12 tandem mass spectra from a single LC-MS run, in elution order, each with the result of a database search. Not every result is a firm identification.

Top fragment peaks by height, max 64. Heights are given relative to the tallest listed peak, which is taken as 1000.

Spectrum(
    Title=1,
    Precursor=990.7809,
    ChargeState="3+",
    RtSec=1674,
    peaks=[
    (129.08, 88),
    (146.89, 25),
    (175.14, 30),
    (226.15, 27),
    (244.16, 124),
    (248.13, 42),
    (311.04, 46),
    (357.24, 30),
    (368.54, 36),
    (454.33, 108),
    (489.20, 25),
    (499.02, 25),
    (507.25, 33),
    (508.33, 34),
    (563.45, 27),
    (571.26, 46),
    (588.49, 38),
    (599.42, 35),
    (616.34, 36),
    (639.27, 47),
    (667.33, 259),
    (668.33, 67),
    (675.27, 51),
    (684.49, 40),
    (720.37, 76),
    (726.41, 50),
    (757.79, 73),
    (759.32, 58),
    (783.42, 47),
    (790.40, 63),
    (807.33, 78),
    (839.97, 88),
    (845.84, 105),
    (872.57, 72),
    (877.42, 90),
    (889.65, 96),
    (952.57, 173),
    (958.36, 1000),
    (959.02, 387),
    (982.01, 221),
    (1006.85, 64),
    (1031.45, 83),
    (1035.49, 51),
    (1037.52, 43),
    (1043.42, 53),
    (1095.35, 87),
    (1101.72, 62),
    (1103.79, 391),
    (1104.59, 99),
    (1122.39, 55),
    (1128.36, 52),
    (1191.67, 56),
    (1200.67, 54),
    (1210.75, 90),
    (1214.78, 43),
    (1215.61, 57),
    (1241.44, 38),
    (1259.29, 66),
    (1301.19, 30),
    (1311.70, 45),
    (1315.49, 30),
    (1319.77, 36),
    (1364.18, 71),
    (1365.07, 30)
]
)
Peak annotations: 244.16 -> y2 +PK, 357.24 -> y3 +L, 454.33 -> y4 +P, 639.27 -> y6 +NA, 1037.52 -> y10, 1200.67 -> y11 +Y, 889.65 -> y16^2, 1103.79 -> y20^2, 1122.39 -> b8, 757.79 -> b12^2, 839.97 -> b21^3, 129.08 -> y1-H2O, 226.15 -> y2-H2O, 507.25 -> y5-H2O, 508.33 -> y5-NH3, 667.33 -> b5-H3PO4, 1095.35 -> b9-H3PO4 or y20-NH3^2, 958.36 -> p-H3PO4^3, 668.33 -> b5-H3PO4 iso1
Matches:
1) YRDYS(ph)PPYAPSHQQYSSSHNAPLPK | very likely, 95%
Protein: Zinc finger CCCH domain-containing protein 4 (Zc3h4, Q6ZPZ3)
Observed mass: 2969.321 Da

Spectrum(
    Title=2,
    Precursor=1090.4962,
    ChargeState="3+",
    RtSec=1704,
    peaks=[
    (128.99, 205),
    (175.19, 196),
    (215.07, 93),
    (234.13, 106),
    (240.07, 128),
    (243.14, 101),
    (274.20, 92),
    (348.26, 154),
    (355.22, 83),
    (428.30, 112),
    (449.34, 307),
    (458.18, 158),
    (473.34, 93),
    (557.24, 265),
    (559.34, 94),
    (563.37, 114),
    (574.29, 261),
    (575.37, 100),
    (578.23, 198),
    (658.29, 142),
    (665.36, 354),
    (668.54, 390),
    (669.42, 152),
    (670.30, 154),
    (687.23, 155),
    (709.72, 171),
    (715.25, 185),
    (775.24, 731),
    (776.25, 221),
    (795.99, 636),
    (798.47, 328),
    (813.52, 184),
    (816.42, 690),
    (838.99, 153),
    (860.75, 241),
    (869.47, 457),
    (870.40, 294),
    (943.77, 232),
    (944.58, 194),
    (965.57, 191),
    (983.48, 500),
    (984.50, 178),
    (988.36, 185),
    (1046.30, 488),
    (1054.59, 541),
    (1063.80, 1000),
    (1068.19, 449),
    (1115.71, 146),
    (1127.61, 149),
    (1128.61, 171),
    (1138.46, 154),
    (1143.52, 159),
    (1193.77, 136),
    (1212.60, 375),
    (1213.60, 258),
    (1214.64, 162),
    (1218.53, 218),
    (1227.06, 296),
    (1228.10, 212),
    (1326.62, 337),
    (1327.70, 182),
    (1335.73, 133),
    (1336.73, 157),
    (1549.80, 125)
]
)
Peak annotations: 234.13 -> y2 +SK, 348.26 -> y3 +N, 449.34 -> y4 +T, 578.23 -> y5 +E, 665.36 -> y6 +S, 869.47 -> y8 +GF, 983.48 -> y9 +N, 1054.59 -> y10 +A, 1212.60 -> y12 +GT, 1326.62 -> y13 +N, 1227.06 -> y23^2, 243.14 -> b2 +LE, 428.30 -> b4 +KG, 557.24 -> b5 +E, 816.42 -> b8 +SAT, 1143.52 -> b22^2, 965.57 -> y9-H2O, 1138.46 -> y11-NH3, 798.47 -> b8-H2O, 870.40 -> y8 iso1, 984.50 -> y9 iso1, 1213.60 -> y12 iso1, 1327.70 -> y13 iso1
Matches:
1) LEKGESATPSNEEIAEEQNGTANGFSETNSK as its M+1 isotope | very likely, 95%
Protein: Polycomb protein Suz12 (Suz12, Q80U70)
Observed mass: 3268.467 Da (M+1 peak)

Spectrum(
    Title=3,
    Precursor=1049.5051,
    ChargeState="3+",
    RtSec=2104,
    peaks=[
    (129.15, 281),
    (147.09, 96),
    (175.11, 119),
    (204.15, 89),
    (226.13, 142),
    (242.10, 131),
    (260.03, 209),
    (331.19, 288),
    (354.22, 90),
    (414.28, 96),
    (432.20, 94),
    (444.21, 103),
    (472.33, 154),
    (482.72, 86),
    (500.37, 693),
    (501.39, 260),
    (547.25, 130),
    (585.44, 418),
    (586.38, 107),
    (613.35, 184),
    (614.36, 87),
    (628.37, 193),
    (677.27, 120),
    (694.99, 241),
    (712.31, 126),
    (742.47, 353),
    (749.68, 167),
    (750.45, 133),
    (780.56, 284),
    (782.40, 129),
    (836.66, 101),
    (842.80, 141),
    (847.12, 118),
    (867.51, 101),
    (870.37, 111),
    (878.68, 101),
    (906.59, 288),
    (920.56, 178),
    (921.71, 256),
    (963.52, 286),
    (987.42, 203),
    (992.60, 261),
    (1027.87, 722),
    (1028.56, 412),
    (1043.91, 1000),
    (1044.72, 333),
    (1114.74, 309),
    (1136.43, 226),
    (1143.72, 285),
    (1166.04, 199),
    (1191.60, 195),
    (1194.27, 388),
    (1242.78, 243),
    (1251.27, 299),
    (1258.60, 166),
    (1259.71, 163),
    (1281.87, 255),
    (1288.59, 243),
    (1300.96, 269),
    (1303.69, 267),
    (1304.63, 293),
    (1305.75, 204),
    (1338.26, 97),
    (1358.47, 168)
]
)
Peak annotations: 175.11 -> y1 +R, 472.33 -> y4 +PLS, 585.44 -> y5 +L, 1143.72 -> y11, 1258.60 -> y12 +N(deam), 1027.87 -> y20^2, 1166.04 -> y22^2 +FK, 1194.27 -> y23^2 +G, 1251.27 -> y24^2 +N, 1300.96 -> y25^2 +V, 1358.47 -> y26^2 +D, 963.52 -> y28^3 +AT, 260.03 -> b3 +STA, 331.19 -> b4 +A, 432.20 -> b5 +T, 547.25 -> b6 +D, 1281.87 -> b26^2, 1338.26 -> b27^2 +L, 242.10 -> b3-H2O, 414.28 -> b5-H2O, 628.37 -> b7-H2O, 742.47 -> y14^2 or b8-H2O, 1043.91 -> p-H2O^3, 586.38 -> y5 iso1, 1259.71 -> y12 iso1
Matches:
1) STAATDVNGFKPSGSENPKN(deam)NGNSADLPLSR | likely, 65%
2) STAATDVNGFKPSGSENPKNN(deam)GNSADLPLSR | long shot, 20%
Positional isomers that this scan does not fully resolve.
Protein: OTU domain-containing protein 4 (Otud4, B2RRE7)
Observed mass: 3145.493 Da

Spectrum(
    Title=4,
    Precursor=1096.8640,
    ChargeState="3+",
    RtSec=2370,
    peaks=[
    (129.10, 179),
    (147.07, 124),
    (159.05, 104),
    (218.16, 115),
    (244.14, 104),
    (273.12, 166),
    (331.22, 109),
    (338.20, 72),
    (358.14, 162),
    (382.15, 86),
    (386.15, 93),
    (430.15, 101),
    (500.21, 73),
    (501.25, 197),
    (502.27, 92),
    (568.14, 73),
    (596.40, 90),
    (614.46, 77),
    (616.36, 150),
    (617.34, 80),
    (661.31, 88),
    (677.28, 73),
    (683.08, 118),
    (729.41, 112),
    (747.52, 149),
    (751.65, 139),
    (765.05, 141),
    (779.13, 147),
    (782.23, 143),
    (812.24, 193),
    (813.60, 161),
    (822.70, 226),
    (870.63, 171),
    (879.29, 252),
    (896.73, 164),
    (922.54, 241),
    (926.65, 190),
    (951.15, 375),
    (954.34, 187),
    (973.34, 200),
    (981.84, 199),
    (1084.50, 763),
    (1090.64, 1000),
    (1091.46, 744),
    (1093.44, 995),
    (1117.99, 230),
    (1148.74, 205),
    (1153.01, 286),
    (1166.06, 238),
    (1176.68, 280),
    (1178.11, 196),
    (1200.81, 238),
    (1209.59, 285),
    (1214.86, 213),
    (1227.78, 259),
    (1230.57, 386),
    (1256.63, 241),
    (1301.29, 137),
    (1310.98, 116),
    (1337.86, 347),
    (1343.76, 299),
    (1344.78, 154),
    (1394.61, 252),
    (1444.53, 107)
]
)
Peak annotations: 147.07 -> y1 +K, 218.16 -> y2 +A, 331.22 -> y3 +L, 616.36 -> y6 +NGN, 747.52 -> y7 +M, 1093.44 -> y11, 1256.63 -> y12 +Y, 1343.76 -> y13 +S, 1444.53 -> y14 +T, 1166.06 -> y23^2, 1230.57 -> y24^2 +E, 159.05 -> b2 +AS, 273.12 -> b3 +N, 386.15 -> b4 +L, 501.25 -> b5 +D, 614.46 -> b6 +L, 879.29 -> b17^2, 973.34 -> b19^2 +ST, 129.10 -> y1-H2O, 729.41 -> y7-H2O, 596.40 -> b6-H2O, 870.63 -> b17-H2O^2, 1176.68 -> b23-H2O^2, 1394.61 -> y27^2 or b27^2, 617.34 -> y6 iso1, 1344.78 -> y13 iso1
Matches:
1) ASNLDLSKERGEQ(deam)GASLSTSYSSTAMNGNLAK | toss-up, 50%
2) ASNLDLSKERGEQGASLSTSYSSTAMNGNLAK as its M+1 isotope | long shot, 30%
Observed mass: 3287.570 Da

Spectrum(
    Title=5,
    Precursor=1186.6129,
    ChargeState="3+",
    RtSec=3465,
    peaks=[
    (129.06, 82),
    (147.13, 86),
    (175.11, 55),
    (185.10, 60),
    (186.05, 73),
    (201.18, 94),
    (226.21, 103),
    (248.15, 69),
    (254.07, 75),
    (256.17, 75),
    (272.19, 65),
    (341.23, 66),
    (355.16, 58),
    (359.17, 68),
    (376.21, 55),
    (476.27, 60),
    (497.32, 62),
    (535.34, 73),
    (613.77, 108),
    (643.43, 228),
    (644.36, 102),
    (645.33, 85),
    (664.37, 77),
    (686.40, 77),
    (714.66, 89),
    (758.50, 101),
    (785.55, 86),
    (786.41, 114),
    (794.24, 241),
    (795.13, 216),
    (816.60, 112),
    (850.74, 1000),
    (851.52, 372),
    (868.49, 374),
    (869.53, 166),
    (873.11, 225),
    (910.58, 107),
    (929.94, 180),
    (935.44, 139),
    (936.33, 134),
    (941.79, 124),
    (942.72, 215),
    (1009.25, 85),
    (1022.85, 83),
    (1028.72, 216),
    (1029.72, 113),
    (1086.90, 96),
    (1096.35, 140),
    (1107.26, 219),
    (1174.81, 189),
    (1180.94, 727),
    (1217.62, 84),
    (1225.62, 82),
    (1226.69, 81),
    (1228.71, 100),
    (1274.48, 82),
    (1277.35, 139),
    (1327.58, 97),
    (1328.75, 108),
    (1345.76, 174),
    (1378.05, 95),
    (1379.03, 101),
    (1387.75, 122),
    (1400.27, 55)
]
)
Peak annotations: 147.13 -> y1 +K, 248.15 -> y2 +T, 376.21 -> y3 +Q, 643.43 -> y6 +PAV, 868.49 -> y8 +PK, 758.50 -> y14^2, 850.74 -> y16^2 +PS, 935.44 -> y18^2 +GL, 1028.72 -> y20^2 +SV, 686.40 -> y20^3, 1378.05 -> y27^2, 201.18 -> b2 +LS, 272.19 -> b3 +A, 1274.48 -> b12, 1345.76 -> b13 +A, 873.11 -> b18^2, 929.94 -> b19^2 +L, 129.06 -> y1-H2O, 254.07 -> b3-H2O, 341.23 -> b4-H2O, 785.55 -> b8-H2O, 1328.75 -> b13-NH3, 1327.58 -> y12 or b13-H2O, 644.36 -> y6 iso1, 869.53 -> y8 iso1
Matches:
1) LSASSEDISDRLAGVSVGLPSSTTTEQPKPAVQTK as its M+1 isotope | long shot, 25%
2) LSASSEDISDR(cit)LAGVSVGLPSSTTTEQPKPAVQTK | long shot, 5%
Deamidation and a 13C precursor both add about 1 Da.
Observed mass: 3556.817 Da (M+1 peak)

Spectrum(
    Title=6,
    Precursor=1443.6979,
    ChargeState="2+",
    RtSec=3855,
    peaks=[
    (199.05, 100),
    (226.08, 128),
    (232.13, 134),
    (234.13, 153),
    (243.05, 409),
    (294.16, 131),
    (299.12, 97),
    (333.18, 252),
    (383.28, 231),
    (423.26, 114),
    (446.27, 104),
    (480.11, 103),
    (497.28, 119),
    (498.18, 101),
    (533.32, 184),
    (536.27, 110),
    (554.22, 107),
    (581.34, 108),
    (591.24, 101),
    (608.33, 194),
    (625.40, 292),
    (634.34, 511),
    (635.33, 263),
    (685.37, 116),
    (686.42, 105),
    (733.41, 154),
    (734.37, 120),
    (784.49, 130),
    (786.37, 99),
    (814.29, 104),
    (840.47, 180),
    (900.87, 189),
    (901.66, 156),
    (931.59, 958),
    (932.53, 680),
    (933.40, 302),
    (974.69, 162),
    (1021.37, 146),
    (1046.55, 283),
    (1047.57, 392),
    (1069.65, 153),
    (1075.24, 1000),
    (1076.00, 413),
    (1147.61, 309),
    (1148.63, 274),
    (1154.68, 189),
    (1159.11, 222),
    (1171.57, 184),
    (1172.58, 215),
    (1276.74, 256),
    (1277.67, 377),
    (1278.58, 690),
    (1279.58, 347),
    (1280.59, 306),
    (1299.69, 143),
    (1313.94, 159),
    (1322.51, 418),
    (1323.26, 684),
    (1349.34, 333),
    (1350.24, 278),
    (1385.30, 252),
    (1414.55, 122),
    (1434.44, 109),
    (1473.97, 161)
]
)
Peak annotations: 234.13 -> y2 +SK, 333.18 -> y3 +V, 446.27 -> y4 +L, 533.32 -> y5 +S, 634.34 -> y6 +T, 733.41 -> y7 +V, 931.59 -> y9 +PT, 1046.55 -> y10 +D, 1147.61 -> y11 +T, 1276.74 -> y12 +E, 1322.51 -> y25^2, 243.05 -> b2 +NQ, 554.22 -> b5 +PTL, 625.40 -> b6 +A, 840.47 -> b8 +NT, 1171.57 -> b11 +SEN(deam), 1414.55 -> b13 +EN, 226.08 -> b2-NH3, 423.26 -> b4-H2O, 536.27 -> b5-H2O, 608.33 -> b6-NH3, 635.33 -> y6 iso1, 932.53 -> y9 iso1, 1148.63 -> y11 iso1
Matches:
1) NQPTLANTSEN(deam)ENPVETDPTVTSLVSK | toss-up, 55%
2) NQPTLANTSENEN(deam)PVETDPTVTSLVSK | long shot, 30%
3) NQPTLAN(deam)TSENENPVETDPTVTSLVSK | long shot, 5%
Positional isomers that this scan does not fully resolve.
Protein: Protein cordon-bleu (Cobl, Q5NBX1)
Observed mass: 2885.381 Da

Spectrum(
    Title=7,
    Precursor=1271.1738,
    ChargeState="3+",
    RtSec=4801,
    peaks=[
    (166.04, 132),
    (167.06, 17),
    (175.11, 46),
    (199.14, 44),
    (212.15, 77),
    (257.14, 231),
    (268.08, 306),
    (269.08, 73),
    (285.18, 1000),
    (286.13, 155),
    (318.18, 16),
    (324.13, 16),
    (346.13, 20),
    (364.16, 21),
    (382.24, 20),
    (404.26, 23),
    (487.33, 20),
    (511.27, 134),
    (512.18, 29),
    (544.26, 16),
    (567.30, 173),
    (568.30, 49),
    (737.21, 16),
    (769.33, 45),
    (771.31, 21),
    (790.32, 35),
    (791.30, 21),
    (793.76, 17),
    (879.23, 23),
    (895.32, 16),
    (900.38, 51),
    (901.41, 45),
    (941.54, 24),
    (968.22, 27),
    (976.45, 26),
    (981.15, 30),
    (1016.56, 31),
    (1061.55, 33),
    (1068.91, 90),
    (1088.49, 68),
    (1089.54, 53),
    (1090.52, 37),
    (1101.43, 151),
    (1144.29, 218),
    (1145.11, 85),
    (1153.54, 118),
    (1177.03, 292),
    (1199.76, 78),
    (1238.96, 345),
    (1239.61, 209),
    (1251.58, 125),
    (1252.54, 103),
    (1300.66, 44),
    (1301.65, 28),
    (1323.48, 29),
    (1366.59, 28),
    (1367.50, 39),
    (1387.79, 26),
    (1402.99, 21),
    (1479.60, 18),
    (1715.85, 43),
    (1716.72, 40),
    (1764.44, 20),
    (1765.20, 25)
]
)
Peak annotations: 175.11 -> y1 +R, 404.26 -> y4 +GTA, 567.30 -> y5 +Y, 769.33 -> y7 +SD, 900.38 -> y8 +M, 1088.49 -> y10 +GM, 1251.58 -> y11 +Y, 1366.59 -> y12 +D, 1479.60 -> y13 +L, 1068.91 -> y27^3, 1715.85 -> y29^2 +EP, 1144.29 -> y29^3, 285.18 -> b2 +FH, 382.24 -> b3 +P, 511.27 -> b4 +E, 771.31 -> b6 +PY, 941.54 -> b8 +GL, 1300.66 -> b11 +EDD, 364.16 -> b3-H2O, 257.14 -> a2, 512.18 -> b4 iso1, 568.30 -> y5 iso1, 1089.54 -> y10 iso1, 1252.54 -> y11 iso1, 1301.65 -> b11 iso1
Matches:
1) FHPEPYGLEDDQRSMGY(ph)DDLDYGMMSDYGTAR | toss-up, 45%
2) FHPEPYGLEDDQRS(ph)MGYDDLDYGMMSDYGTAR | toss-up, 45%
Positional isomers that this scan does not fully resolve.
Observed mass: 3810.500 Da

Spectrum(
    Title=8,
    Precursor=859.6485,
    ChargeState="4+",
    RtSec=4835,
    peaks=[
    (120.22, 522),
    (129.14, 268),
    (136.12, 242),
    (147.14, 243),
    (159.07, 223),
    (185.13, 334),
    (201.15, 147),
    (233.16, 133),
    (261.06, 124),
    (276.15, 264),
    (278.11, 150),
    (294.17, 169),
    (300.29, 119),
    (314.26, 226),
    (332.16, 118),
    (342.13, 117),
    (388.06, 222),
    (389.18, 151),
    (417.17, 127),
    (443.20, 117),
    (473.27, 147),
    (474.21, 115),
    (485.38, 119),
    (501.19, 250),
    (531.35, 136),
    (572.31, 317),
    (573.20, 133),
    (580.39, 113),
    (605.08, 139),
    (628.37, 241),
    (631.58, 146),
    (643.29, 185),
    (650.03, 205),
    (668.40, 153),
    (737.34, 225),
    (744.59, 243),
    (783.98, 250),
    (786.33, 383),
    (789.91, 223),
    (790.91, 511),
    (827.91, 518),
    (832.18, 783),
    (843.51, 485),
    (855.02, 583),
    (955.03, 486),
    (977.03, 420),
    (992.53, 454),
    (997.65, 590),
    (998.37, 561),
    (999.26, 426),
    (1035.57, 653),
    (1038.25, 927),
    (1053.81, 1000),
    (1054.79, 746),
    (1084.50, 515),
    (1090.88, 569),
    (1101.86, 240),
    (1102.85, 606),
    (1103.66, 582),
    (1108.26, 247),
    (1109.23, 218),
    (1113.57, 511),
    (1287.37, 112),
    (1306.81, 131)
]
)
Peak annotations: 147.14 -> y1 +K, 261.06 -> y2 +N, 998.37 -> y8, 977.03 -> y16^2, 1113.57 -> y31^3, 185.13 -> b2 +PS, 1084.50 -> y19^2 or y30^3, 120.22 -> immonium F, 136.12 -> immonium Y, 999.26 -> y8 iso1
Matches:
1) PSTPSPSHESSSSAGSDEGTEYYPHLVFLQNK | very likely, 85%
Observed mass: 3434.565 Da

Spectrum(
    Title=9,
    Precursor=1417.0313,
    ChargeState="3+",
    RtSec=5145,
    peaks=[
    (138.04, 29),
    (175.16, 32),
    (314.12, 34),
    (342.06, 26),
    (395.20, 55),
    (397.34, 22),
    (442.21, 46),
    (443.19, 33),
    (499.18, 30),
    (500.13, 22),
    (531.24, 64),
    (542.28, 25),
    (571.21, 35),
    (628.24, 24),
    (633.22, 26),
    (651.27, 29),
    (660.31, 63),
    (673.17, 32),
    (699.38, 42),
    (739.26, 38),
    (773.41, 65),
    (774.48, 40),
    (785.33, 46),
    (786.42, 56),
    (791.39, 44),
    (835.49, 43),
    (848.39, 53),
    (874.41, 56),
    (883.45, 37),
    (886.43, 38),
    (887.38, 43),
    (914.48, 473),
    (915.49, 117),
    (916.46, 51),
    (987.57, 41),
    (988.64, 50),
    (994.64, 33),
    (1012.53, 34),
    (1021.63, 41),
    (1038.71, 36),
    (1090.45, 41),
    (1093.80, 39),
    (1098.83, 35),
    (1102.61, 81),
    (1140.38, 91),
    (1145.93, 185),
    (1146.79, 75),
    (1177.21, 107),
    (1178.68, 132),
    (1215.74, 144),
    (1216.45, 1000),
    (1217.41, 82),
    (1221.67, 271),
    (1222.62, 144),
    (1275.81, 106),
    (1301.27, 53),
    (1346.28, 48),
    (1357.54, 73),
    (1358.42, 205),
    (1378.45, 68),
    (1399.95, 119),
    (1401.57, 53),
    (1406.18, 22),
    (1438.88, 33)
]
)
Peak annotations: 175.16 -> y1 +R, 531.24 -> y4 +NNQ, 660.31 -> y5 +E, 773.41 -> y6 +L, 874.41 -> y7 +T, 987.57 -> y8 +L, 1102.61 -> y9 +D, 442.21 -> b4, 499.18 -> b5 +G, 628.24 -> b6 +E, 699.38 -> b7 +A, 786.42 -> b8 +S, 914.48 -> b9 +Q, 1221.67 -> b12 +PPL, 1178.68 -> b23^2, 886.43 -> a9, 774.48 -> y6 iso1, 915.49 -> b9 iso1, 1222.62 -> b12 iso1
Matches:
1) RLGDGEASQPPLPESPPQSQLNGGDALYVTADLTLENNQR as its M+1 isotope | toss-up, 55%
2) RLGDGEASQPPLPESPPQSQLN(deam)GGDALYVTADLTLENNQR | long shot, 20%
Observed mass: 4248.072 Da (M+1 peak)

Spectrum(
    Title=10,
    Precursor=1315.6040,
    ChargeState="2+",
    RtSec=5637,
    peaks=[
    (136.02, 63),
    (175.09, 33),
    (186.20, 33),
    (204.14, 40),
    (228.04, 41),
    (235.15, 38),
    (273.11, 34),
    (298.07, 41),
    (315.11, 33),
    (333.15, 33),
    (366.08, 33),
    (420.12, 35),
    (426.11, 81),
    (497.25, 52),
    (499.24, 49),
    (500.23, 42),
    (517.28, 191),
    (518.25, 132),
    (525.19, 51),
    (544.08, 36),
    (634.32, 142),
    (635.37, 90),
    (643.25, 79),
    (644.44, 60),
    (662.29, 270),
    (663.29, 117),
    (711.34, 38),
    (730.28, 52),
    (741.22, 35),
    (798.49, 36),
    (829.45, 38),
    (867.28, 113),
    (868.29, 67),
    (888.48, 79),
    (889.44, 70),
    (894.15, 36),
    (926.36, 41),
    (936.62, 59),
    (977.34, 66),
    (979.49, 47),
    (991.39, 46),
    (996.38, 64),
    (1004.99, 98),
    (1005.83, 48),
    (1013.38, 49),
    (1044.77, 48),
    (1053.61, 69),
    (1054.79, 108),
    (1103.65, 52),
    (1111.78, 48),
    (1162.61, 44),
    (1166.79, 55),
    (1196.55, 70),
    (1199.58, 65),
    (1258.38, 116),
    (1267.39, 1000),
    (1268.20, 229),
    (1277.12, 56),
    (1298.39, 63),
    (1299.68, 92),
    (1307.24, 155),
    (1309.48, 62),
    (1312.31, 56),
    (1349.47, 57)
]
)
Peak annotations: 333.15 -> y2 +WK, 420.12 -> y3 +S, 517.28 -> y4 +P, 1053.61 -> y19^2, 426.11 -> b3 +YFD, 525.19 -> b4 +V, 662.29 -> b5 +H, 888.48 -> b7 +PE, 315.11 -> y2-H2O, 499.24 -> y4-H2O, 643.25 -> y6-H3PO4, 730.28 -> y7-H3PO4, 1004.99 -> y19-H3PO4^2, 1196.55 -> b11-H2O, 1309.48 -> b12-H2O, 497.25 -> a4, 634.32 -> a5, 1299.68 -> a12, 663.29 -> b5 iso1
Matches:
1) YFDVHPEPAASLFLNTSGS(ph)PSWK | very likely, 90%
2) YFDVHPEPAASLFLNTS(ph)GSPSWK | long shot, 5%
Positional isomers that this scan does not fully resolve.
Protein: Protein Shroom2 (Shroom2, A2ALU4)
Observed mass: 2629.193 Da

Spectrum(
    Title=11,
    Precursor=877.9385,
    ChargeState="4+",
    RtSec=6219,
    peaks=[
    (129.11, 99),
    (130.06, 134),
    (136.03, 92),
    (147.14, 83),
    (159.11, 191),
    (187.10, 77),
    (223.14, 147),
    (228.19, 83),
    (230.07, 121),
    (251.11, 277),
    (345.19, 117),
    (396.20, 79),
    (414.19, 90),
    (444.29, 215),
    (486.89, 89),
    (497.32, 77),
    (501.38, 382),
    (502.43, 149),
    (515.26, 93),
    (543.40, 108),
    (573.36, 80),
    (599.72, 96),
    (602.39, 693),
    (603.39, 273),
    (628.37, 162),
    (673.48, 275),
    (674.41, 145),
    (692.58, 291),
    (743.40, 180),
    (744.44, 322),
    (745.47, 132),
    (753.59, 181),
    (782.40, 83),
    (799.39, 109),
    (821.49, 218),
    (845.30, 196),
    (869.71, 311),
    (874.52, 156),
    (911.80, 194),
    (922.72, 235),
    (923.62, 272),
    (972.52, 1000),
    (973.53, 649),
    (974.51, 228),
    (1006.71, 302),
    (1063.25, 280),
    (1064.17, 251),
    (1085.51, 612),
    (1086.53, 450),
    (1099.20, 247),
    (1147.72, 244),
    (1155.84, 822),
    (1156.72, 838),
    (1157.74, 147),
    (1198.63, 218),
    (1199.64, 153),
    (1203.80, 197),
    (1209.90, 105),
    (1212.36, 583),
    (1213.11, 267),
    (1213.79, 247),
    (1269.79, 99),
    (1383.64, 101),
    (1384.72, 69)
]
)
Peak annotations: 147.14 -> y1 +K, 515.26 -> y4 +RDP, 628.37 -> y5 +I, 1147.72 -> y19^2, 1212.36 -> y20^2 +E, 251.11 -> b2 +CF, 414.19 -> b3 +Y, 1085.51 -> b9, 129.11 -> y1-H2O, 130.06 -> y1-NH3, 497.32 -> y4-H2O, 874.52 -> y7-H2O, 223.14 -> a2, 972.52 -> b8 or y16^2, 136.03 -> immonium Y, 1086.53 -> b9 iso1
Matches:
1) CFYGFQILIENVHSEMYSLLIDTYIRDPK as its M+1 isotope | likely, 75%
2) CFYGFQ(deam)ILIENVHSEMYSLLIDTYIRDPK | long shot, 10%
Deamidation and a 13C precursor both add about 1 Da.
Protein: Ribonucleoside-diphosphate reductase subunit M2 B (Rrm2b, Q6PEE3)
Observed mass: 3507.725 Da (M+1 peak)

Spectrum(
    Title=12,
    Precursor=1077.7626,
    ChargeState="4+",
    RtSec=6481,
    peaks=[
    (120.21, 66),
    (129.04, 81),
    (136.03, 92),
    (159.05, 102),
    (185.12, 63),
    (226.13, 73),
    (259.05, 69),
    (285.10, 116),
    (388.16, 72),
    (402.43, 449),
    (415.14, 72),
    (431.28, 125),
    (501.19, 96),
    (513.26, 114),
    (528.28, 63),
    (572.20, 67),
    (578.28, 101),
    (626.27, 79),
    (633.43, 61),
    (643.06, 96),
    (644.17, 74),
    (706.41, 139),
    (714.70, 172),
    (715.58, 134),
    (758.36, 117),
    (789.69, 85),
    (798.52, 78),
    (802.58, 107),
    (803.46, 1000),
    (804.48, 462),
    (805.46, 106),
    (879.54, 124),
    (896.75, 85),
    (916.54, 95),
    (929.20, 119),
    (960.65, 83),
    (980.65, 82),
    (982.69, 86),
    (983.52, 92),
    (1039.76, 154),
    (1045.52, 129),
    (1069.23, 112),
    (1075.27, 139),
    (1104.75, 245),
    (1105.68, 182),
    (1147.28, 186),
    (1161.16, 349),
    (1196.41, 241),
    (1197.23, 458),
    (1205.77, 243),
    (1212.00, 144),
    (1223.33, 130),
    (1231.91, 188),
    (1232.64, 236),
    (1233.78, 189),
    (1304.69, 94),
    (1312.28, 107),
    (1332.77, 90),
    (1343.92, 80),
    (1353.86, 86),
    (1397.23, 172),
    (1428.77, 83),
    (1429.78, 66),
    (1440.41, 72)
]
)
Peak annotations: 431.28 -> y3 +QQR, 578.28 -> y4 +F, 706.41 -> y5 +Q, 803.46 -> y6 +P, 402.43 -> y6^2, 916.54 -> y7 +I, 1428.77 -> y12, 758.36 -> y13^2 +S, 879.54 -> y16^2 +GGQ, 285.10 -> b2 +FH, 1104.75 -> b18^2, 1161.16 -> b19^2 +L, 1196.41 -> b20^2 +A, 1332.77 -> b24^2, 1440.41 -> b26^2 +QS, 960.65 -> b26^3, 1223.33 -> b21-H2O^2, 136.03 -> immonium Y, 159.05 -> immonium W, 804.48 -> y6 iso1, 1429.78 -> y12 iso1
Matches:
1) FHSTYEELTGWLREAEEELAASGGQSPTGEQIPQFQQR as its M+1 isotope | likely, 80%
Observed mass: 4307.021 Da (M+1 peak)

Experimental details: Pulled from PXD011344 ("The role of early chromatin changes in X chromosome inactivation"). Biological source: Mus musculus. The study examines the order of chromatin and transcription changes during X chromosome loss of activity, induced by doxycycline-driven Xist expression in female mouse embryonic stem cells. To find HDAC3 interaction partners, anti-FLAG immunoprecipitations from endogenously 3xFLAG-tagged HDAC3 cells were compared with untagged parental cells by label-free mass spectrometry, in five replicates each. Conditions of this sample: strain: TX1072 female embryonic stem cell line or derived clone; material: embryonic stem cell nuclear extract; extract: anti-FLAG immunoprecipitation, on-bead digest. The protease here was trypsin. For these measurements the instrument was Orbitrap Fusion and fragmentation was done by HCD. Fragment masses are of low resolution, good to about 0.5 m/z.